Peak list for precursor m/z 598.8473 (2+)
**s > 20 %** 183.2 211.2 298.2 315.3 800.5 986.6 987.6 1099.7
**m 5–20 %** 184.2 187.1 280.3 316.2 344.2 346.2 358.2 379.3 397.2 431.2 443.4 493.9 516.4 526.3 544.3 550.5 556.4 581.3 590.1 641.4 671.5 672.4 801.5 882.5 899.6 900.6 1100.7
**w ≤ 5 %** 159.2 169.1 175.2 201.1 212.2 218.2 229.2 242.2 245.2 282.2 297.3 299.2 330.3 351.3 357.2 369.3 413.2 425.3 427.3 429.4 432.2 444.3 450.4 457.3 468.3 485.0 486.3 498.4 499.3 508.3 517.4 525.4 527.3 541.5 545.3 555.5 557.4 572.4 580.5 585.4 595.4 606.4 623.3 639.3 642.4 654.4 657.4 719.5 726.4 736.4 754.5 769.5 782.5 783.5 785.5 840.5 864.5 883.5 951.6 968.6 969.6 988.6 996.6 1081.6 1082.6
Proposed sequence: PLSVEDLKPAK
Reliability: almost certain, 99%
Elemental formula: C54H93N13O17; Matched intensity: 73%; Bond coverage: 9 of 10; Order taken from the database: A10-K11
Matched peaks:
y9: 986.6
a2: 183.2
y9 iso1: 987.6
y3: 315.3
b2: 211.2
y7: 800.5
y10: 1099.7
b3: 298.2
y8: 899.6
precursor-H2O²⁺: 590.1
b5: 526.3
y5: 556.4
y10 iso1: 1100.7
y10²⁺: 550.5
y4: 443.4
b6: 641.4
y6: 671.5
y7 iso1: 801.5
b3-H2O: 280.3
y9²⁺: 493.9
y8 iso1: 900.6
b4-H2O: 379.3
b4: 397.2
y3-H2O: 297.3
y9-H2O: 968.6
a5: 498.4
a4: 369.3
b5 iso1: 527.3
y5 iso1: 557.4
b6 iso1: 642.4
y7-H2O: 782.5
b6-H2O: 623.3
b7: 754.5
y2: 218.2
a7: 726.4
b5-H2O: 508.3
y4-H2O: 425.3
y6-NH3: 654.4
y4 iso1: 444.3
b7-H2O: 736.4
b8-H2O: 864.5
y10-H2O: 1081.6

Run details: Protein digestion was performed with trypsin. Instrument and fragmentation method: Orbitrap Fusion Lumos, HCD. Fragment m/z values are accurate only to about 0.5.